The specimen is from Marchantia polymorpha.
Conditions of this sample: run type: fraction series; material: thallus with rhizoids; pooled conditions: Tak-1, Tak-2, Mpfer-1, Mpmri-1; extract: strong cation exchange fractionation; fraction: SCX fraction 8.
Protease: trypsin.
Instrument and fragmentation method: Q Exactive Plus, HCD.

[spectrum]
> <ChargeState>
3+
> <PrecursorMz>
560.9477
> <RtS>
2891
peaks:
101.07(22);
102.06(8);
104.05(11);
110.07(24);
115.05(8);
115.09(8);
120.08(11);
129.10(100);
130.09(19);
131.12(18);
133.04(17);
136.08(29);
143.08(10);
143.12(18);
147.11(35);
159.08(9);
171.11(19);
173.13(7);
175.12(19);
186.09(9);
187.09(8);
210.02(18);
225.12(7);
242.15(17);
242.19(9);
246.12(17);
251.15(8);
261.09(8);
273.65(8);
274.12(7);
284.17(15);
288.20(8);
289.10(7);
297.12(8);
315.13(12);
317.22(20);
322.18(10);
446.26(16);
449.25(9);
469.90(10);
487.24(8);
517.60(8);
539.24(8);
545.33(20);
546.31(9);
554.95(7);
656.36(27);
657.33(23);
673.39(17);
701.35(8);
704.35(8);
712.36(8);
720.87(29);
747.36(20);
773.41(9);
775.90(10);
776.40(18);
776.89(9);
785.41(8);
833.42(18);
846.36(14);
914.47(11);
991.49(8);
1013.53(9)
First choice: LKMESTGTC[Carbamidomethyl]QVEGLK (confidence 99%)
Formula: C69H121N19O25S2
Precursor error: -0.6 ppm
Explained intensity: 41%
Cleavages seen: 9 of 14
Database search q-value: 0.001
Source protein: FAD/NAD(P)-binding domain-containing protein (AXG93_3833s1250, A0A176VN79)
Protein positions: 250-264
Taxon: Marchantia polymorpha
Measured neutral mass: 1679.821 Da
Order not fixed by the main ion series: L1-K2, M3-T6, G13-L14
Annotated peaks: 101.07 is imm(Q), 102.06 is imm(E), 104.05 is imm(M), 129.10 is y(1)-H2O, 130.09 is y(1)-NH3, 133.04 is imm(C(cam)), 147.11 is y(1), 242.19 is b(2), 317.22 is y(3), 446.26 is y(4), 487.24 is y(9)-H2O^2, 545.33 is y(5), 554.95 is prec-H2O^3, 656.36 is y(6)-NH3, 673.39 is y(6), 747.36 is b(7), 833.42 is y(7), 991.49 is y(9)